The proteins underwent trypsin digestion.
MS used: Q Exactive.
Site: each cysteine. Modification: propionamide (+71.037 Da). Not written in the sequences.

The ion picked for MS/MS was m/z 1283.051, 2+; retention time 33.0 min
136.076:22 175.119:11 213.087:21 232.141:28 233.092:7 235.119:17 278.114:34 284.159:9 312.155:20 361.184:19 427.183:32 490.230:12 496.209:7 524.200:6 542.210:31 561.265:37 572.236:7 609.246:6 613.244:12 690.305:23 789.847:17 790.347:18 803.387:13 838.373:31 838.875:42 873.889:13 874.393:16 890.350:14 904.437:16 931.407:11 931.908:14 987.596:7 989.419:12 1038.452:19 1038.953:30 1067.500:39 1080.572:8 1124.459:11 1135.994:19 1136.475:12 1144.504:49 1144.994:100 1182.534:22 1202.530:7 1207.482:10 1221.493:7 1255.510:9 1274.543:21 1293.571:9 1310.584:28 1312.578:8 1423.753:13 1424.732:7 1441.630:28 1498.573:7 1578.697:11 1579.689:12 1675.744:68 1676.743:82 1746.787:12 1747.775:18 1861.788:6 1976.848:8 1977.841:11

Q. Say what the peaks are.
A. 175.119 y1 +R, 232.141 y2 +G, 361.184 y3 +E, 490.230 y4 +E, 561.265 y5 +A, 690.305 y6 +E, 803.387 y7 +L, 904.437 y8 +T, 1067.500 y9 +Y, 1182.534 y10 +D, 1310.584 y11 +Q, 1441.630 y12 +M, 1578.697 y13 +H, 789.847 y13++, 1675.744 y14 +P, 838.373 y14++, 1746.787 y15 +A, 873.889 y15++, 1861.788 y16 +D, 931.407 y16++, 1976.848 y17 +D, 1144.504 y20++ +PDV, 278.114 b2 +YN, 890.350 b8, 1124.459 b10 +PH, 1255.510 b11 +M, 1498.573 b13 +QD, 1038.452 b18++, 1293.571 y11-NH3, 1135.994 y20-NH3++, 572.236 b5-NH3, 1274.543 precursor-NH3++, 213.087 internal PD, 235.119 internal PH, 312.155 internal PDV, 427.183 internal PDVD, 542.210 internal PDVDD, 609.246 internal PHMQD, 613.244 internal PDVDDA, 136.076 immonium Y, 790.347 y13++ isotope, 838.875 y14++ isotope, 874.393 y15++ isotope, 931.908 y16++ isotope, 1038.953 b18++ isotope, 1579.689 y13 isotope, 1676.743 y14 isotope, 1747.775 y15 isotope, 1977.841 y17 isotope

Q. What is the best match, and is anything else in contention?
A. YNPDVDDAPHMQDYTLEAEEGR (prob. 0.99)

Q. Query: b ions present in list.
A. b2, b8, b10, b11, b13 and b18.

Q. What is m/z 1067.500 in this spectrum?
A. You are looking at y9 at m/z 1067.500, which corresponds to the last 9 residues (YTLEAEEGR), charge 1+.